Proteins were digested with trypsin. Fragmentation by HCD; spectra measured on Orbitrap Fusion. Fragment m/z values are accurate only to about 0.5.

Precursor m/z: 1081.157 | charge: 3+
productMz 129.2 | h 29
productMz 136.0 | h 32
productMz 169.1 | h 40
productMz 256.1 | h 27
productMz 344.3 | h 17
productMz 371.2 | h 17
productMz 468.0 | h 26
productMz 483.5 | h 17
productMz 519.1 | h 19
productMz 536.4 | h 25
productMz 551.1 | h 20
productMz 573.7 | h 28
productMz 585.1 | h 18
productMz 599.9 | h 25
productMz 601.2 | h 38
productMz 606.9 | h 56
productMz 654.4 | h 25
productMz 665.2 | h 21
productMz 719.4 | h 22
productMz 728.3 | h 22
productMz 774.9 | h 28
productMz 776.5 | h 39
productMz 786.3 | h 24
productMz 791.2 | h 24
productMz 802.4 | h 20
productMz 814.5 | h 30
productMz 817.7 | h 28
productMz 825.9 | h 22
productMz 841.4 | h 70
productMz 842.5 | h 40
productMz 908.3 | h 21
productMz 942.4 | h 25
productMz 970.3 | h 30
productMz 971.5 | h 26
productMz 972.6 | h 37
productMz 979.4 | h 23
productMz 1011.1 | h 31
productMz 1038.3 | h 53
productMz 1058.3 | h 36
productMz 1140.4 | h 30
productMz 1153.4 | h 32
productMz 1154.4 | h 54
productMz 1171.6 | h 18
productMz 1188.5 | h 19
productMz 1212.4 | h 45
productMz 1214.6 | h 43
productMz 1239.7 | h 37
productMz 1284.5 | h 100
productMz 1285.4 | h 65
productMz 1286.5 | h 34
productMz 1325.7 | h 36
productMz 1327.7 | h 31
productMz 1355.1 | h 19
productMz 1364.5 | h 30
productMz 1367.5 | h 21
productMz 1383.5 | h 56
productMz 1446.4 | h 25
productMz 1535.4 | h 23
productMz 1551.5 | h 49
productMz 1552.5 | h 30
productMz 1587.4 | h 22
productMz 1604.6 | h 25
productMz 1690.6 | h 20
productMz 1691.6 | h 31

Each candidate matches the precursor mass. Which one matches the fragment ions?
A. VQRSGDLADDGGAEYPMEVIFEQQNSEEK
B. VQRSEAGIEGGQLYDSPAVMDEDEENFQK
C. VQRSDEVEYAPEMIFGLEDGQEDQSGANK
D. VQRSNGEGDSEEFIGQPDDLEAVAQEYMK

B, VQRSEAGIEGGQLYDSPAVMDEDEENFQK.

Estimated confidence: 0.99
Ion assignments:
136.0 → Y immonium
519.1 → y(4)-NH3
536.4 → y(4)
606.9 → b(12)²⁺
654.4 → b(13)-H2O²⁺ or b(6)-NH3
665.2 → y(5)
728.3 → b(7)
776.5 → y(13)²⁺
802.4 → b(15)²⁺
841.4 → b(8)
842.5 → b(8) 13C
942.4 → a(9)
979.4 → b(19)²⁺
1038.3 → y(8)
1153.4 → y(9)
1212.4 → b(12)
1284.5 → y(10)
1285.4 → y(10) 13C
1325.7 → b(13)
1383.5 → y(11)
1551.5 → y(13)
1552.5 → y(13) 13C
1690.6 → b(16)